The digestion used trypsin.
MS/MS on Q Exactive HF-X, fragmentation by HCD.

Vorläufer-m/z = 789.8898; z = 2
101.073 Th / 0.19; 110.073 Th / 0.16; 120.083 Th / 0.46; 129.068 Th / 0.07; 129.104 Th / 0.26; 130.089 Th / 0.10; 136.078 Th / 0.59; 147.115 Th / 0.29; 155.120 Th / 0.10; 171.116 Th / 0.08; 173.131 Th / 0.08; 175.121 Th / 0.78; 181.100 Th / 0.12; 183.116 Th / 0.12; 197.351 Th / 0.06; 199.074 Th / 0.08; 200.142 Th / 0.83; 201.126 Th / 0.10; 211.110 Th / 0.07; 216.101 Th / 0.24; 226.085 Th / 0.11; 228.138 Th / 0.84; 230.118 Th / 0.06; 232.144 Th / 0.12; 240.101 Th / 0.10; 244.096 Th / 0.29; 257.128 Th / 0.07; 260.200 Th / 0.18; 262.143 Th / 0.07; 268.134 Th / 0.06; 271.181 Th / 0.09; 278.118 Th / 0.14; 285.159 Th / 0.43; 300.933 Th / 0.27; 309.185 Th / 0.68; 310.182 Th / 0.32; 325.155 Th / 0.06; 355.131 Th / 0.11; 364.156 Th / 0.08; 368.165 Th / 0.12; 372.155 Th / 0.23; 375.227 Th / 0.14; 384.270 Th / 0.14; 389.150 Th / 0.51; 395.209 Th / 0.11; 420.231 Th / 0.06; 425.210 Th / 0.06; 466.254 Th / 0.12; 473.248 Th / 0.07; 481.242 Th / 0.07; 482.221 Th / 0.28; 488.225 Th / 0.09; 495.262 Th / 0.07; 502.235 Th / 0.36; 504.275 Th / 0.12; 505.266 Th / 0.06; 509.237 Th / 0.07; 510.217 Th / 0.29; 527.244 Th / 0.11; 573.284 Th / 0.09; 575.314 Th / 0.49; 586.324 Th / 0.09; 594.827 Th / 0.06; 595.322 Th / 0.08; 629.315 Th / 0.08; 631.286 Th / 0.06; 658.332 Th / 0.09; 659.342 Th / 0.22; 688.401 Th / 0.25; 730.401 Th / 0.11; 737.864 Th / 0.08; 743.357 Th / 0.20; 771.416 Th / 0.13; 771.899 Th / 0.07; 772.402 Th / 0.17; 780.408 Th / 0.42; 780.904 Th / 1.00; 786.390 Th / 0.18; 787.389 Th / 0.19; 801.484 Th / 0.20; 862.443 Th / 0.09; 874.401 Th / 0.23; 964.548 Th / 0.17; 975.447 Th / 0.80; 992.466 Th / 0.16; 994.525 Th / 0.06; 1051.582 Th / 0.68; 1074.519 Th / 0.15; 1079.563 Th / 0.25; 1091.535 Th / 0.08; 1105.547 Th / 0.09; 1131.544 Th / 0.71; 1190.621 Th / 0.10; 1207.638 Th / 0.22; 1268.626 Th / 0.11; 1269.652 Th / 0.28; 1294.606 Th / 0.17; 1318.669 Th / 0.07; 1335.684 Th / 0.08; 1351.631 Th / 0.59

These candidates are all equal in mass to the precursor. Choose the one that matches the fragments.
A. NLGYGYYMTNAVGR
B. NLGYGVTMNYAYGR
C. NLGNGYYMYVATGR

It is B, NLGYGVTMNYAYGR. The number of matched b and y ions is 8 for A, 14 for B and 6 for C.

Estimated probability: 90%
Annotation: y1 (175.121) | y2 (232.144) | y3 (395.209) | y5 (629.315) | y6 (743.357) | y7 (874.401) | y8 (975.447) | y8++ (488.225) | y9 (1074.519) | y10 (1131.544) | y11 (1294.606) | y12 (1351.631) | b2 (228.138) | b3 (285.159) | b2-NH3 (211.110) | b3-NH3 (268.134) | a2 (200.142) | int GYG (278.118) | imm(Y) (136.078)
Likely also present: NEQQDYLIAEDIK/2 at m/z 789.89, with y1 (147.115) | b2 (244.096) | y2 (260.200) | b3 (372.155) | y3 (375.227) | y4 (504.275) | y5 (575.314) | y6 (688.401) | y7 (801.484) | y8 (964.548) | y10 (1207.638)